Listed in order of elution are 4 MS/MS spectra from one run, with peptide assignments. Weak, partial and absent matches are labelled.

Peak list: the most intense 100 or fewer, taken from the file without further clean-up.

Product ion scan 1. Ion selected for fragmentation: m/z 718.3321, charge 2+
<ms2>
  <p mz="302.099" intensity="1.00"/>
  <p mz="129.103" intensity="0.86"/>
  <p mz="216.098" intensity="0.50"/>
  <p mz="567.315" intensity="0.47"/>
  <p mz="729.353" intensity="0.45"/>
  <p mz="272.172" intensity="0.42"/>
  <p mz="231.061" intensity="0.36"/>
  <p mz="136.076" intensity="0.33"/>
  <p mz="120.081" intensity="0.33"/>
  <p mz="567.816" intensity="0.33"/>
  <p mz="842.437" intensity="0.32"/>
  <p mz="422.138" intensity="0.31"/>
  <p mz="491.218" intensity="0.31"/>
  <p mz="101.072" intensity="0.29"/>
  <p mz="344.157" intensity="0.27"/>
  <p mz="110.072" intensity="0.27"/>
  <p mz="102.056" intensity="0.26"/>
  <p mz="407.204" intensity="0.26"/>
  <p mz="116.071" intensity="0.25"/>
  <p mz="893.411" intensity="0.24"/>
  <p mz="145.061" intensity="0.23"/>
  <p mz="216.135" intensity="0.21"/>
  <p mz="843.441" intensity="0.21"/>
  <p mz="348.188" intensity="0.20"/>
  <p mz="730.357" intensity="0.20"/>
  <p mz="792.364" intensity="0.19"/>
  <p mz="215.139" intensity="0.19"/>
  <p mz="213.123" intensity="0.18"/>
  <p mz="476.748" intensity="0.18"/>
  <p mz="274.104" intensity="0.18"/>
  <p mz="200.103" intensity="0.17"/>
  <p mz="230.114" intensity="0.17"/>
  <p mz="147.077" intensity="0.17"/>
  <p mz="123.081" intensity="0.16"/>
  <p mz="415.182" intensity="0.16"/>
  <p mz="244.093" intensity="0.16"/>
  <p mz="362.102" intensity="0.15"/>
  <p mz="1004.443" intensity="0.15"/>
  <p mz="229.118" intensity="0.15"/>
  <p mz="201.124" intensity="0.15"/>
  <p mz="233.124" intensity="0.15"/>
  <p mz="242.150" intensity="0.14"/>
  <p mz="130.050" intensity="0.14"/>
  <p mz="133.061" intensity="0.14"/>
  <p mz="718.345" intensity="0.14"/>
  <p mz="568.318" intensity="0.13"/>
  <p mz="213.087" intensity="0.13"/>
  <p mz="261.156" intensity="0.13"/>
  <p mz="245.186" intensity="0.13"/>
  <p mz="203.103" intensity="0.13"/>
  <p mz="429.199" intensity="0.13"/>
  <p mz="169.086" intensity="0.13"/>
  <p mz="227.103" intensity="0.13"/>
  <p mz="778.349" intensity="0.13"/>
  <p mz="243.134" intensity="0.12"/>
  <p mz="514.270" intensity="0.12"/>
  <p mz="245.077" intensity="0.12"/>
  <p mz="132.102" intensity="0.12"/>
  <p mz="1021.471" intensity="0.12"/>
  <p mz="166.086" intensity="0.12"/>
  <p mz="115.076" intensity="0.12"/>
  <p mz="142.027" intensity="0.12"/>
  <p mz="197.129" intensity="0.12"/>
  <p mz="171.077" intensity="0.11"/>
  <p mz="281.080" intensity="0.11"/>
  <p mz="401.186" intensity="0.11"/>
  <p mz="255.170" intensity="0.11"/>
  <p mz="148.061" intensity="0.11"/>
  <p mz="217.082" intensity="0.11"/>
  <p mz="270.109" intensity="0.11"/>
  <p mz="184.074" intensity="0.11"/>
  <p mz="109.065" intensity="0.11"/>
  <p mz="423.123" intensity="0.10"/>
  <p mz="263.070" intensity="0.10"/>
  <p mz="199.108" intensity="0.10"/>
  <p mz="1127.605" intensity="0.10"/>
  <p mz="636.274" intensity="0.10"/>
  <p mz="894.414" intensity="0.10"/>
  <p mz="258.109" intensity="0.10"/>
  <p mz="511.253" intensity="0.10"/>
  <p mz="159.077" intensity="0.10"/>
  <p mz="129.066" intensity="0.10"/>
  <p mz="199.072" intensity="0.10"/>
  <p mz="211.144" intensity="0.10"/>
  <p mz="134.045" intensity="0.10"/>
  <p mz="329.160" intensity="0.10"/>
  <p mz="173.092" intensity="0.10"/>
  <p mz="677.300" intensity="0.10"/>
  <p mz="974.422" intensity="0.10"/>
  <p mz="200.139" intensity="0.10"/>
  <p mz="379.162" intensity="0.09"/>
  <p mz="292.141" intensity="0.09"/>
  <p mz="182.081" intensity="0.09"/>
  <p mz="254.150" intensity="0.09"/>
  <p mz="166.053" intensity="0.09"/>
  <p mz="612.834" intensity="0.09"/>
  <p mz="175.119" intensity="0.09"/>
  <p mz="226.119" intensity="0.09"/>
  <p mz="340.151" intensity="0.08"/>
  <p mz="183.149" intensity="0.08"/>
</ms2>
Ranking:
* DDAIQTGVDNPGHP | 99%
Peak assignments: {"302.099": "b(3)", "231.061": "b(2)", "101.072": "imm(Q)", "110.072": "imm(H)", "407.204": "y(4)", "116.071": "y(1)", "893.411": "y(9)", "792.364": "y(8)", "274.104": "a(3)", "415.182": "b(4)", "1004.443": "y(10)-NH3", "1021.471": "y(10)", "636.274": "y(6)", "894.414": "y(9) isotope", "292.141": "y(3)-H2O"}

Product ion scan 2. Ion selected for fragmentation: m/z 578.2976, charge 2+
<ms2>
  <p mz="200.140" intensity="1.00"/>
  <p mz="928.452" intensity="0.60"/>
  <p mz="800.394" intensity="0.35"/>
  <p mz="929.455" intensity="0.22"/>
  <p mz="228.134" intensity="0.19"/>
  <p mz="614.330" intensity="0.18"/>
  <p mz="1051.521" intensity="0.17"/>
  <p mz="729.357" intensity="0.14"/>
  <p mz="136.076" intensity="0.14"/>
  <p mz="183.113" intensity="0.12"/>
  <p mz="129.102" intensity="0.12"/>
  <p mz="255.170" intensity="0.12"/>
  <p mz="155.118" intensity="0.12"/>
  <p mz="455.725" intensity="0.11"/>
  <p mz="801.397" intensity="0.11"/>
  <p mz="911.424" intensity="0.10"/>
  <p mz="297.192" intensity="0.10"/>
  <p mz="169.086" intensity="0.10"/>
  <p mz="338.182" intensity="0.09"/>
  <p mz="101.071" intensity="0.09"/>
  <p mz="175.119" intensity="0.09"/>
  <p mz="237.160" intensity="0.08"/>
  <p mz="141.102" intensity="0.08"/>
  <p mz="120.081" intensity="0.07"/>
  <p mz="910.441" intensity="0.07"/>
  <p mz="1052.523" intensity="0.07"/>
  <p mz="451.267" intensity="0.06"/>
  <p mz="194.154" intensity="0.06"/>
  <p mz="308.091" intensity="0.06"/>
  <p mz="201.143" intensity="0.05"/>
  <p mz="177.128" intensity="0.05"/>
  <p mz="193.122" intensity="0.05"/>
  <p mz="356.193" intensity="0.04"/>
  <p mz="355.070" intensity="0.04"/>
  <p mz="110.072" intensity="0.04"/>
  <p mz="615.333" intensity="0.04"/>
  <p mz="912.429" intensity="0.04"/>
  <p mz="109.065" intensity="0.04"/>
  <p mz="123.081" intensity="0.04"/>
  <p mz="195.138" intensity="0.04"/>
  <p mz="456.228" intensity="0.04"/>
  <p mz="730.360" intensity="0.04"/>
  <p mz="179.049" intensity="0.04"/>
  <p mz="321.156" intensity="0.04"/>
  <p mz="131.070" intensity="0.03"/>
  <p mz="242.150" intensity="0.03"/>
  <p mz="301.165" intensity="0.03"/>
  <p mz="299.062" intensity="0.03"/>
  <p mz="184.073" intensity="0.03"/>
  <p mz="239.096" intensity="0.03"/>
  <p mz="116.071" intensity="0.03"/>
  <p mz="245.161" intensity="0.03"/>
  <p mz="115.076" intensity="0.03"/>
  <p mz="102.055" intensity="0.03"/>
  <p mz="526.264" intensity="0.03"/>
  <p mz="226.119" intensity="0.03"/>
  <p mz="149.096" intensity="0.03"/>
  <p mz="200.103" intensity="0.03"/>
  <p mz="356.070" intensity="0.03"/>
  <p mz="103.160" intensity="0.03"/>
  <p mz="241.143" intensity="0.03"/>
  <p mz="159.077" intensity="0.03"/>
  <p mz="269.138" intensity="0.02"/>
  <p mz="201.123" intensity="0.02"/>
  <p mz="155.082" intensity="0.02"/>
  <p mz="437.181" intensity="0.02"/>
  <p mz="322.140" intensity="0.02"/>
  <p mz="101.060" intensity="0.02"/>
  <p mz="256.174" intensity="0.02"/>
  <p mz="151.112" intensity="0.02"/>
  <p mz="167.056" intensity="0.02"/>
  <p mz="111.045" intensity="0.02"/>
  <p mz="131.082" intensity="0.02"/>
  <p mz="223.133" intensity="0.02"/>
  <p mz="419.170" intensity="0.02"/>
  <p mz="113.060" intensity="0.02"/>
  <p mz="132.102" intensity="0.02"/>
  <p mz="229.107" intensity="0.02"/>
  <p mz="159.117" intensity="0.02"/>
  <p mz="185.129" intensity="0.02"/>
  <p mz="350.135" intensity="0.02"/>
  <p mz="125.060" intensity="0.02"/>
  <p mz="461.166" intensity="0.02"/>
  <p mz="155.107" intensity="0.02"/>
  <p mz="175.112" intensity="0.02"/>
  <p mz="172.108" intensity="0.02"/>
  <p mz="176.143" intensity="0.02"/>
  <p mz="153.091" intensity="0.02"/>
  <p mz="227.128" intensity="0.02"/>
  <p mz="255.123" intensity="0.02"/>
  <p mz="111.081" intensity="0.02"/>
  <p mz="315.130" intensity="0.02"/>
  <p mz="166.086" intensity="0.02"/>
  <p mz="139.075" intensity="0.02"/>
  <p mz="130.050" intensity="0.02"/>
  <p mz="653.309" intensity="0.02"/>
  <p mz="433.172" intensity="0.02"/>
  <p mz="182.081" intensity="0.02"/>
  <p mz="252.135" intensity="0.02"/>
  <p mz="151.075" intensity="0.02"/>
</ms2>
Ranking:
* NIQADYLYR | 99%
Peak assignments: {"200.140": "a(2)", "928.452": "y(7)", "800.394": "y(6)", "929.455": "y(7) isotope", "228.134": "b(2)", "614.330": "y(4)", "729.357": "y(5)", "136.076": "imm(Y)", "455.725": "y(7)-H2O++", "801.397": "y(6) isotope", "911.424": "y(7)-NH3", "338.182": "y(2)", "101.071": "imm(Q)", "175.119": "y(1)", "910.441": "y(7)-H2O", "451.267": "y(3)", "201.143": "a(2) isotope", "356.193": "b(3)", "615.333": "y(4) isotope", "912.429": "y(7)-NH3 isotope", "456.228": "y(7)-H2O++ isotope", "730.360": "y(5) isotope", "321.156": "y(2)-NH3", "242.150": "internal-IQ", "200.103": "internal-QA", "350.135": "internal-ADY", "172.108": "internal-QA-CO", "315.130": "internal-QAD"}

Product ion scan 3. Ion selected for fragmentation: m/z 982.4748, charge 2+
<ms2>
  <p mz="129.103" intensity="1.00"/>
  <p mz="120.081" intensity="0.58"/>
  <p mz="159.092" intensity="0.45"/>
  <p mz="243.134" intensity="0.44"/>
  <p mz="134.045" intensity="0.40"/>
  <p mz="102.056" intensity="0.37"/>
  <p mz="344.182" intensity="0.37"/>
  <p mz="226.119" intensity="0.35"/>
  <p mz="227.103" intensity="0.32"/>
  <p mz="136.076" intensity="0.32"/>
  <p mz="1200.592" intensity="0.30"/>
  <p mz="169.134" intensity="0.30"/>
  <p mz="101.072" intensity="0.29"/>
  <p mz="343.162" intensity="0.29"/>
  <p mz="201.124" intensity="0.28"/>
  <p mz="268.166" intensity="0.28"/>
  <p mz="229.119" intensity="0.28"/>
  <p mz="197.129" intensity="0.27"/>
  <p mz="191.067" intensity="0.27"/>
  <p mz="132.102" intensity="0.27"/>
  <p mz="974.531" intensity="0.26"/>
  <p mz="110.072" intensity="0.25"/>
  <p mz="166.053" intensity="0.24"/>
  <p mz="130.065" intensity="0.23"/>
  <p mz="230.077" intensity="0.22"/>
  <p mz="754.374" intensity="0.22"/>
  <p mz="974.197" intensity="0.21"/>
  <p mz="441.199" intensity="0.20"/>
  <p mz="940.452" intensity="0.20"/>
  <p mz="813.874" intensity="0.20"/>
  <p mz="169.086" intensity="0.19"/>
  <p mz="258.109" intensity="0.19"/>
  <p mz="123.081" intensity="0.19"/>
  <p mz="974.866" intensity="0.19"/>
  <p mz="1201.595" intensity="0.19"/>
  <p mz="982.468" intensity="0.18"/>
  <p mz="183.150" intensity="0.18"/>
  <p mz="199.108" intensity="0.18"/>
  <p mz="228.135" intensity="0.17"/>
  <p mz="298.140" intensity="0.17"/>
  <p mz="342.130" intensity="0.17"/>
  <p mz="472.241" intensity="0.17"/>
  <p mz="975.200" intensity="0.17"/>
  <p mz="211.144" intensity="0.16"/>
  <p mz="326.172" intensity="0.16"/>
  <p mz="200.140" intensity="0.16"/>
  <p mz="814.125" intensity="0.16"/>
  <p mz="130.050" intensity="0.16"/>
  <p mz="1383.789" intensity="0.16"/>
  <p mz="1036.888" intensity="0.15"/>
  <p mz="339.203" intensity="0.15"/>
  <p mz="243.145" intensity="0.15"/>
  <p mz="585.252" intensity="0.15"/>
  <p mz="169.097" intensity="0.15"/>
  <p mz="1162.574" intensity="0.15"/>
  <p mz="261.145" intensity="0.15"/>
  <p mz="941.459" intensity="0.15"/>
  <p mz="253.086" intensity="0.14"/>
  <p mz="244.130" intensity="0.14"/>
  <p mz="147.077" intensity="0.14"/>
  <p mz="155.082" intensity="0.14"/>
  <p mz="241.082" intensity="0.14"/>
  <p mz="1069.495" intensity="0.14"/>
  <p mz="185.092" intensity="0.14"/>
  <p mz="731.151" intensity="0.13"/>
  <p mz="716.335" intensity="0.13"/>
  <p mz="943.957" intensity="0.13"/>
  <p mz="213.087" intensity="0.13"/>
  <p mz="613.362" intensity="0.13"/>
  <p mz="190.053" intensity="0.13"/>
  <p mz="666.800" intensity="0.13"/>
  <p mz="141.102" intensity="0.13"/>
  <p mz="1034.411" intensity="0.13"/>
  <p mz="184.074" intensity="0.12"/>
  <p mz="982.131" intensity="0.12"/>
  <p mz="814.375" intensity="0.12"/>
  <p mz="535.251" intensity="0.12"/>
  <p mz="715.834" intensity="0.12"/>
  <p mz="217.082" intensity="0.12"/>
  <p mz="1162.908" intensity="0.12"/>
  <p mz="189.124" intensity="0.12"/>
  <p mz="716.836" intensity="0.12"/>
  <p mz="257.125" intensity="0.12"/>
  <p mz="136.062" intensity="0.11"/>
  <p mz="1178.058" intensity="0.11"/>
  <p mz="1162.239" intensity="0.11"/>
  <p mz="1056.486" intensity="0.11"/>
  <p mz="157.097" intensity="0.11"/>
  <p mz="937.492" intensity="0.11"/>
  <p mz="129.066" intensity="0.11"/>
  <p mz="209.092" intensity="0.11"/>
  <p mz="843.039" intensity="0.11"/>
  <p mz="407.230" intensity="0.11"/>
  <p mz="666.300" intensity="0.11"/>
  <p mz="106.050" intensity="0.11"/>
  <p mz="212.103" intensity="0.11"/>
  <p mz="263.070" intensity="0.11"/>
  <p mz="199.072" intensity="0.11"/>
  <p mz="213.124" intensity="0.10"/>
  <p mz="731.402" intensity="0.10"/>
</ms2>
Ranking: not identified

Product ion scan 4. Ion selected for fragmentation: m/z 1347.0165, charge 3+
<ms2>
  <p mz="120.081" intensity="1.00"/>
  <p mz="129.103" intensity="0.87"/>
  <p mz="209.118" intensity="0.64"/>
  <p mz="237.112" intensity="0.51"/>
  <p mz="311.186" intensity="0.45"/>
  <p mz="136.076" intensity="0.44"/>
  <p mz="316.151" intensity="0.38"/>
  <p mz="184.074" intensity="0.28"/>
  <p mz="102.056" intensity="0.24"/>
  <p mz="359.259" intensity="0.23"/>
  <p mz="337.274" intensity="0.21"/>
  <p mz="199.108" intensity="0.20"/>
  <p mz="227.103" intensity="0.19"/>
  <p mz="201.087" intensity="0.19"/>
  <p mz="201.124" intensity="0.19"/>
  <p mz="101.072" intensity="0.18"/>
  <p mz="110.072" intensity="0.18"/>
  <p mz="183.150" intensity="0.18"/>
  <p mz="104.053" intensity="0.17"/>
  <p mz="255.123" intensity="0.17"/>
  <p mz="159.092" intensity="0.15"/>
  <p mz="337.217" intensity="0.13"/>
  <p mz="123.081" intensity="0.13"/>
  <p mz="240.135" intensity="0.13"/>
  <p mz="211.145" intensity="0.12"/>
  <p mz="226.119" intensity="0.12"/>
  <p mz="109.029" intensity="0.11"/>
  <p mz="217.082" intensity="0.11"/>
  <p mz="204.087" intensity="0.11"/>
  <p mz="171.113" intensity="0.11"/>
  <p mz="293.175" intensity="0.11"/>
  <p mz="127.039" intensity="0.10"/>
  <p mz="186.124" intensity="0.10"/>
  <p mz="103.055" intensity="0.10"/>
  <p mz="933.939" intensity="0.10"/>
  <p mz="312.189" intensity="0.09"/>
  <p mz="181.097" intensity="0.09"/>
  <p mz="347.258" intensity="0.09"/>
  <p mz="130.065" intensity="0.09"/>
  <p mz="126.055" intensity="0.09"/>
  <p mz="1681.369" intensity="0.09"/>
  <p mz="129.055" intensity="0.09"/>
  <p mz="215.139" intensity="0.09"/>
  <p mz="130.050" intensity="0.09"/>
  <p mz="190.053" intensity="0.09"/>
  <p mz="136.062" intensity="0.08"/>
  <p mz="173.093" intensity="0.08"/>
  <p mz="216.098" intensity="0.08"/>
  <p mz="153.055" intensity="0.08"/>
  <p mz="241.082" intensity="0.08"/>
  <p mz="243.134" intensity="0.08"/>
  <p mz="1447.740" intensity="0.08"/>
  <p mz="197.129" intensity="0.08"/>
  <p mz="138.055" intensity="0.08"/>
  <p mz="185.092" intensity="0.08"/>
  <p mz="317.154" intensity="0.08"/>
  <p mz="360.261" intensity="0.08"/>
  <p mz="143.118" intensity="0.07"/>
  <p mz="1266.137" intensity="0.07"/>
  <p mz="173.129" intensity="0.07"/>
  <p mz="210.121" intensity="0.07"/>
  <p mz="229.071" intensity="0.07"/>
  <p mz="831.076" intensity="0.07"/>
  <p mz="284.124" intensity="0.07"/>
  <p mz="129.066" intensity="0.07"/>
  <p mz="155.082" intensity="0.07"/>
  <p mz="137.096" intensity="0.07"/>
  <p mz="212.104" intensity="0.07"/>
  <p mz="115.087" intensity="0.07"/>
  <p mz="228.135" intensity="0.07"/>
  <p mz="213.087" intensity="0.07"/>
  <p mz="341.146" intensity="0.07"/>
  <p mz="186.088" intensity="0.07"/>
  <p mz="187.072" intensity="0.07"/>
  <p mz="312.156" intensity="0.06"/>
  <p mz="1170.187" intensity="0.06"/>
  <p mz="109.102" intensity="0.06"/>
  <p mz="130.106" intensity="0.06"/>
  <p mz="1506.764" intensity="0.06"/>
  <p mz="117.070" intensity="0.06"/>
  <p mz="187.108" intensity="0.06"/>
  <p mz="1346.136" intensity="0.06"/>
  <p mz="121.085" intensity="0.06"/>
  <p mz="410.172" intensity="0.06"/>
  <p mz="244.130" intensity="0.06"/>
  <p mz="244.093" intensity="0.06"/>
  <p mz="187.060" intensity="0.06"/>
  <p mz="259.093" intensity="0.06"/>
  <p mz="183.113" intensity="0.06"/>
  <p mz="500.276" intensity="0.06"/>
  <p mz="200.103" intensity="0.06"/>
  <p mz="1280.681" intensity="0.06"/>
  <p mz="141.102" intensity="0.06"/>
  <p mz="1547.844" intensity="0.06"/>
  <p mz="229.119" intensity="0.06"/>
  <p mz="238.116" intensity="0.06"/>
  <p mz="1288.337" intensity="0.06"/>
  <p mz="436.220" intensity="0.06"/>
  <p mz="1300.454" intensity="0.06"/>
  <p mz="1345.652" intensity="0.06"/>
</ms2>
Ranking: none found

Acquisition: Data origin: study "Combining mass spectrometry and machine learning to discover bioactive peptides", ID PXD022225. This sample is of Mus musculus origin. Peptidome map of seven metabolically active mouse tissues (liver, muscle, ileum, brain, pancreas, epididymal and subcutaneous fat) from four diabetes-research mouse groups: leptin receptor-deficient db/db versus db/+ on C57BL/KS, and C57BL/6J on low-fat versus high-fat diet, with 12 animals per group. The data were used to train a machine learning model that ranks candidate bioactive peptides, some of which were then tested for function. Heat-stabilized tissue extracted with 0.5% acetic acid or 6 M urea, 10 kDa MWCO filtration, C8 StageTips, no reduction/alkylation; nano-LC C18 160 min gradient on Q Exactive/QE HF, top6 HCD DDA. Experimental condition: material: brain; strain: C57BL/KS; genotype: Lepr db/+; health: lean control; time: age 15 weeks. Protease: none. Fragmentation: HCD.